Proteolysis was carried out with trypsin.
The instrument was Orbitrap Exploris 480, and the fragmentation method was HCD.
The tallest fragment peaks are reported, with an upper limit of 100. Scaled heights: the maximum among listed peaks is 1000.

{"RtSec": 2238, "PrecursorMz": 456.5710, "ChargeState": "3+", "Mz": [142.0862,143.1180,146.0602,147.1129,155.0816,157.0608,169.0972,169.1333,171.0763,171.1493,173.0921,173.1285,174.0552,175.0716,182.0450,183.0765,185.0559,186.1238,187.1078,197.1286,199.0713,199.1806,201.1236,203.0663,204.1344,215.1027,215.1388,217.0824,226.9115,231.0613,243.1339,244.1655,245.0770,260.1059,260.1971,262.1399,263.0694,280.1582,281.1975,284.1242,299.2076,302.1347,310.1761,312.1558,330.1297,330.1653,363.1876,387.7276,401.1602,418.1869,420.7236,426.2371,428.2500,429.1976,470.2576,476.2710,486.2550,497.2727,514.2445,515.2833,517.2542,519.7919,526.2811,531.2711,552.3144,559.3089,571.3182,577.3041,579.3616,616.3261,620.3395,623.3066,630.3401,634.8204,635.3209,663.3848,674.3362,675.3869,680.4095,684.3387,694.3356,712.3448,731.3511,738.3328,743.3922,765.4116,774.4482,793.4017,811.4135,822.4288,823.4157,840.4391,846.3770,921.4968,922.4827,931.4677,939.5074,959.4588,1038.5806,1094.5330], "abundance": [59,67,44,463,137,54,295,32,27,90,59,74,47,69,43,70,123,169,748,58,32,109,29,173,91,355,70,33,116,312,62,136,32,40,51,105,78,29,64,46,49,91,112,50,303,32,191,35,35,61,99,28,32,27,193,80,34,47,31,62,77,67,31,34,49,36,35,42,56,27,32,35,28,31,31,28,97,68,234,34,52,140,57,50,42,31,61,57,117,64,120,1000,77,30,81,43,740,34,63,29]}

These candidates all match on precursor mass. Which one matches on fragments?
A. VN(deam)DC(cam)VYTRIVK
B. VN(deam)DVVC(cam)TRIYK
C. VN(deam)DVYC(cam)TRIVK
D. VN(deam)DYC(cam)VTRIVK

VN(deam)DVVC(cam)TRIYK, candidate B. Matching b and y ions: 7 for A, 15 for B, 10 for C and 7 for D.

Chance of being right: 99%
Assigned peaks: 147.1129 = y(1)+, 187.1078 = a(2)+, 203.0663 = internal N(deam)D-CO, 215.1027 = b(2)+, 231.0613 = internal N(deam)D, 260.1059 = internal VC(cam), 302.1347 = a(3)+, 310.1761 = y(2)+, 330.1297 = b(3)+, 418.1869 = internal C(cam)TR, 420.7236 = y(6)++, 429.1976 = b(4)+, 470.2576 = y(7)++, 517.2542 = internal VC(cam)TR, 519.7919 = y(8)++, 531.2711 = internal C(cam)TRI, 577.3041 = y(9)++, 579.3616 = y(4)+, 634.8204 = y(10)++, 635.3209 = y(10)++ 13C, 663.3848 = y(5)-NH3+, 680.4095 = y(5)+, 822.4288 = y(6)-H2O+, 823.4157 = y(6)-NH3+, 840.4391 = y(6)+, 921.4968 = y(7)-H2O+, 922.4827 = y(7)-NH3+, 939.5074 = y(7)+, 1038.5806 = y(8)+